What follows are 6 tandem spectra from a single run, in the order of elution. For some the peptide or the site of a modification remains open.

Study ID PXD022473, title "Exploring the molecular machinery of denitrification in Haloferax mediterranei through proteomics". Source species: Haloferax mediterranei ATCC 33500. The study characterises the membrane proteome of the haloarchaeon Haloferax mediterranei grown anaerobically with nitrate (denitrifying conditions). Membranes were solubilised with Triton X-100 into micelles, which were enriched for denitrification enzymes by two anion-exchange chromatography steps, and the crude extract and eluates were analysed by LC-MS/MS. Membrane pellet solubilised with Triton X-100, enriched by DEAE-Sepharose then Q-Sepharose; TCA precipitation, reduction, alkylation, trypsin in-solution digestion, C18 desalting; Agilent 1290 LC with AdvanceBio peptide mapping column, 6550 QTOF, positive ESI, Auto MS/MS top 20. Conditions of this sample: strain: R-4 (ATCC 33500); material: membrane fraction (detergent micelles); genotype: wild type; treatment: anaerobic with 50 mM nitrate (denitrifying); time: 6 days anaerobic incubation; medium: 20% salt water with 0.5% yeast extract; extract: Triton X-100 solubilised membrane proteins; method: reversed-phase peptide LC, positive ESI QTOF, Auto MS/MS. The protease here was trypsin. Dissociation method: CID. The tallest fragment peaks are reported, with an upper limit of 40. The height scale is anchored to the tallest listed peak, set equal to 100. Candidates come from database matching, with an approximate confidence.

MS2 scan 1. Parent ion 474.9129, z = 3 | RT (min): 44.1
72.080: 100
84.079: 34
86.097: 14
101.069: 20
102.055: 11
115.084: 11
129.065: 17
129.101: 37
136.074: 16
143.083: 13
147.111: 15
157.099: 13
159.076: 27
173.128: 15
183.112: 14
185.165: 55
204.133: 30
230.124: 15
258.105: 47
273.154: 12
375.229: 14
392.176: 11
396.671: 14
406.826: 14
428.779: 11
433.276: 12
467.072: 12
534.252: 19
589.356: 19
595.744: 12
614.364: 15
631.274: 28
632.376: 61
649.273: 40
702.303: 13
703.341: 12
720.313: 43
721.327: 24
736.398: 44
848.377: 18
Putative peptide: AGEYLDAAGVTK(carb)GK
Match probability: 90%
Alternatives: none found
Fragment assignments: [(72.08, "immonium V"), (632.38, "y6"), (258.11, "b3"), (720.31, "b7"), (649.27, "b6"), (129.10, "y1-H2O"), (84.08, "immonium K-NH3"), (204.13, "y2"), (631.27, "b6-H2O"), (101.07, "a2"), (534.25, "b5"), (848.38, "b9"), (129.07, "b2"), (136.07, "immonium Y"), (147.11, "y1"), (614.36, "y6-H2O"), (86.10, "immonium L/I"), (375.23, "y3"), (702.30, "b7-H2O"), (273.15, "int(TK(carb))"), (392.18, "int(YLD)"), (102.06, "immonium E")]

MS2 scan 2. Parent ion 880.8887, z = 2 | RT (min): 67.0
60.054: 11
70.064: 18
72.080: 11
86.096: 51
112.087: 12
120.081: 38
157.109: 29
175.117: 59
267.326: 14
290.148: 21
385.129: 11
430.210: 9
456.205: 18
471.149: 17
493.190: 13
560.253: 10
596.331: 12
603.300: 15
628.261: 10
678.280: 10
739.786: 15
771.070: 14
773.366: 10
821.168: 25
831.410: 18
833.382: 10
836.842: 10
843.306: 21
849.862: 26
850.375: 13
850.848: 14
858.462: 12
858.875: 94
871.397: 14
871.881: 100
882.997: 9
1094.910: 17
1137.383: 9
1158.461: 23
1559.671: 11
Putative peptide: unassigned

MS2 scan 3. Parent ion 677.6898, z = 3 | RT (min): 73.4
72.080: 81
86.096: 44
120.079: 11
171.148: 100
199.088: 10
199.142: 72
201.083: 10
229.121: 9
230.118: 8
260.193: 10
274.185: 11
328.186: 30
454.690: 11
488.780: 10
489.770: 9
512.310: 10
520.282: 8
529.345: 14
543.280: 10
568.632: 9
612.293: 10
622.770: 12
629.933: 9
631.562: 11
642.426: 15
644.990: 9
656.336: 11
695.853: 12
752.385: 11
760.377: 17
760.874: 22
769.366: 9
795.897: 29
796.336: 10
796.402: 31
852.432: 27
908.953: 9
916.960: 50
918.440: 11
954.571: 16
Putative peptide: VVELAEQGNDPSQIGLALR with a sodium ion in place of a proton (+21.982 Da); the site is not settled
Match probability: 40%
Alternatives: none found
Fragment assignments: [(171.15, "a2"), (72.08, "immonium V"), (199.14, "b2"), (916.96, "y17++"), (86.10, "immonium L/I"), (796.40, "y15++ M+1"), (328.19, "b3"), (795.90, "y15++"), (852.43, "y16++"), (760.87, "y14++ M+1"), (760.38, "y14++"), (954.57, "y9"), (642.43, "y6"), (529.35, "y5"), (695.85, "y13++"), (752.39, "b7-NH3"), (512.31, "b5")]

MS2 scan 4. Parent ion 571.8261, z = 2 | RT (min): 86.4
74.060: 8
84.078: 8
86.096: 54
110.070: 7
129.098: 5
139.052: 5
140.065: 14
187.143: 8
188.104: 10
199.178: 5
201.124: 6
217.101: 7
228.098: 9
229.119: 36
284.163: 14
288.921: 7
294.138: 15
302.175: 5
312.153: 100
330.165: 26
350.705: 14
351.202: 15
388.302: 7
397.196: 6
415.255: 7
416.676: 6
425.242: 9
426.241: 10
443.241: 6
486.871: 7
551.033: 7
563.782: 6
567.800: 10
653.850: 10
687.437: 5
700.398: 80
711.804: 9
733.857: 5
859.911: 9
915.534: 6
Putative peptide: S(fo)LTLPTDVLR
Match probability: 15%
Alternatives: (fo)-SLTLPTDVLR (15%)
Fragment assignments, assuming the first: [(312.15, "b3-H2O"), (700.40, "y6"), (86.10, "immonium L/I"), (229.12, "b2"), (330.17, "b3"), (350.71, "y6++"), (425.24, "b4-H2O"), (74.06, "immonium T"), (415.26, "a4"), (201.12, "a2"), (443.24, "b4"), (302.18, "y5++")]

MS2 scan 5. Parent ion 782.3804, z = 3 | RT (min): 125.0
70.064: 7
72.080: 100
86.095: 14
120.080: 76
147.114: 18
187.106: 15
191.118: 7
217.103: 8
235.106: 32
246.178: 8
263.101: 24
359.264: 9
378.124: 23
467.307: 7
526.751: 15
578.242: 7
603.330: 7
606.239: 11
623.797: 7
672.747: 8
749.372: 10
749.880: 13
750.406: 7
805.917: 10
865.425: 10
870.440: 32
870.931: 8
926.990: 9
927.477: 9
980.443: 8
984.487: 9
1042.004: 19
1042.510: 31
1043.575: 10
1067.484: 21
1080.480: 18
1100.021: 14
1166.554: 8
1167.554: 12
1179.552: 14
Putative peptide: no reliable match

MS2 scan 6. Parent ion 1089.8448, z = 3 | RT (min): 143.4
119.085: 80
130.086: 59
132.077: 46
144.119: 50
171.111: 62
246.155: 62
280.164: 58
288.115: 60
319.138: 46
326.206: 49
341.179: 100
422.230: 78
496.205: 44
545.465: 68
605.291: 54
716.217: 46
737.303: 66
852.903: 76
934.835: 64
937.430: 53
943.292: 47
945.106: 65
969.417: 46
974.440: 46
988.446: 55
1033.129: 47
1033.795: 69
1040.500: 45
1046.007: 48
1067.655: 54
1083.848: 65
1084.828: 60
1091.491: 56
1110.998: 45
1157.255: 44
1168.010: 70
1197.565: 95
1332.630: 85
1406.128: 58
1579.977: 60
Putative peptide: no reliable match